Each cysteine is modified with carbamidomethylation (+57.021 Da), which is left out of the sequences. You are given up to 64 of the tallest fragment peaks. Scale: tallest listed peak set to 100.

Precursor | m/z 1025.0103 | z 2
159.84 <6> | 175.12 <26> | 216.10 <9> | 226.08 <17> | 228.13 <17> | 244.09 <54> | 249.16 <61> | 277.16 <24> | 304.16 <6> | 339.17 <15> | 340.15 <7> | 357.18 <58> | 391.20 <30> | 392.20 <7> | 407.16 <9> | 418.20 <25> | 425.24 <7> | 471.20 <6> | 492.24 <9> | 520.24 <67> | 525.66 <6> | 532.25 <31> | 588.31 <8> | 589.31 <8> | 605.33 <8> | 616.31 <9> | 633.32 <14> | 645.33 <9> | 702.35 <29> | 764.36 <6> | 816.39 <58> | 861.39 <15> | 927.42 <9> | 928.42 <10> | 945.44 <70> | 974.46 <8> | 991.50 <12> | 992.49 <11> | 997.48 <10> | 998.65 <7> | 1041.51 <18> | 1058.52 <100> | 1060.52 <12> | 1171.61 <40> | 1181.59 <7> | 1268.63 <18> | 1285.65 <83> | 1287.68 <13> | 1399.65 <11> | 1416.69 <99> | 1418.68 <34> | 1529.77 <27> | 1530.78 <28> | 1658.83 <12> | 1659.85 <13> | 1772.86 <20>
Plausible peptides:
- YINELMNLLENGLNNER (firm, 99%)
Mods: none
Molecular formula: C87H141N25O30S
Mass error: +3.1 ppm
Matched intensity: 84%
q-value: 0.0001
Neutral mass: 2048.006 Da
Fragment annotation:
ion	m/z
y1	175.12
internal-NE-CO	216.10
internal-NE-H2O	226.08
internal-IN	228.13
internal-NE	244.09
a2	249.16
b2	277.16
y2	304.16
internal-INE-H2O	339.17
internal-INE	357.18
b3	391.20
y3	418.20
a4	492.24
b4	520.24
y4	532.25
a5	605.33
b5	633.32
y5	645.33
y6	702.35
b6	764.36
y7	816.39
b7-NH3	861.39
y8-H2O	927.42
y8-NH3	928.42
y8	945.44
b8-NH3	974.46
b8	991.50
y9	1058.52
y10	1171.61
y11-NH3	1268.63
y11	1285.65
y12	1416.69
y13	1529.77
y13 M+1	1530.78
y14	1658.83
y15	1772.86

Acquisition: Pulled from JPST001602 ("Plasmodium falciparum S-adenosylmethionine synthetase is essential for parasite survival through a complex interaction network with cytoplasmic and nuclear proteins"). Sample details: organism: Plasmodium falciparum; strain: NF54; extract: streptavidin pull-down of biotinylated proteins; method: nanoLC-MS/MS Orbitrap Exploris 480 DDA positive mode. Proteins were subjected to digestion with trypsin. Fragmentation technique: HCD.